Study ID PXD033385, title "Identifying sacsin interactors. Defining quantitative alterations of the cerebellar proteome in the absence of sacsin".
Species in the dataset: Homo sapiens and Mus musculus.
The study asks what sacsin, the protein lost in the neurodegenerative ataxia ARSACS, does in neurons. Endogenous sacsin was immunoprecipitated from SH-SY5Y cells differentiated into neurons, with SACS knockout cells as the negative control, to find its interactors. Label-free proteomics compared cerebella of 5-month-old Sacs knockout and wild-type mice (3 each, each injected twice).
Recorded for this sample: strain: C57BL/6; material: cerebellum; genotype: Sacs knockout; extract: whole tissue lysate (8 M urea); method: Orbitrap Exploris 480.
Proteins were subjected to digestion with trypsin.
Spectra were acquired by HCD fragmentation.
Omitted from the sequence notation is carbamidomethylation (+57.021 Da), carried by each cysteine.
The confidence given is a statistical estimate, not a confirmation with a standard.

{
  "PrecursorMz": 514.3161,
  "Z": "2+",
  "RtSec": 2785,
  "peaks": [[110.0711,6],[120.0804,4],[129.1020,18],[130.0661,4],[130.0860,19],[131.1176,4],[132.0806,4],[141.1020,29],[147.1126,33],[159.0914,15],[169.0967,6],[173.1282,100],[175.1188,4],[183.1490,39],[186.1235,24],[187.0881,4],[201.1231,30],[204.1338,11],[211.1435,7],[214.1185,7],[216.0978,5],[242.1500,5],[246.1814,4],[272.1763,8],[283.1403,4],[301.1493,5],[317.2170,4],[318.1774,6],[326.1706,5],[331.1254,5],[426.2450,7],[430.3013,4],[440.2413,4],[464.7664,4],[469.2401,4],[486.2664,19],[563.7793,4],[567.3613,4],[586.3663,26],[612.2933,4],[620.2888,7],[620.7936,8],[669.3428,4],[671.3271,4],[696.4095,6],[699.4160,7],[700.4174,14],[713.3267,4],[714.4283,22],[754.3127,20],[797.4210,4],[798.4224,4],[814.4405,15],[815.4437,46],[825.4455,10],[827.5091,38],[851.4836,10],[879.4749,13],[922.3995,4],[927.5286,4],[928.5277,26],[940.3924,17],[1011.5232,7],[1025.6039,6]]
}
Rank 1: TVLQAALGVR
Posterior probability: 0.90
Modified residues: none; Error: -0.9 ppm; Share of listed intensity explained: 28%; Cleavages seen: 4 of 9; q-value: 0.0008; Protein: Alsin (Als2, Q920R0); Species: Mus musculus; Observed mass: 1026.618 Da; Order not shown by the fragments: T1-V2, A5-V9
Explained peaks: 173.13: a2, 175.12: y1, 201.12: b2, 242.15: int. ALG, 586.37: y6, 714.43: y7, 827.51: y8
Likely interfering peptide: SLTNDWEEHLAVK, charge 3, m/z 514.59; its peaks: 147.11: y1, 246.18: y2, 317.22: y3, 430.30: y4, 567.36: y5, 825.45: y7, 1011.52: y8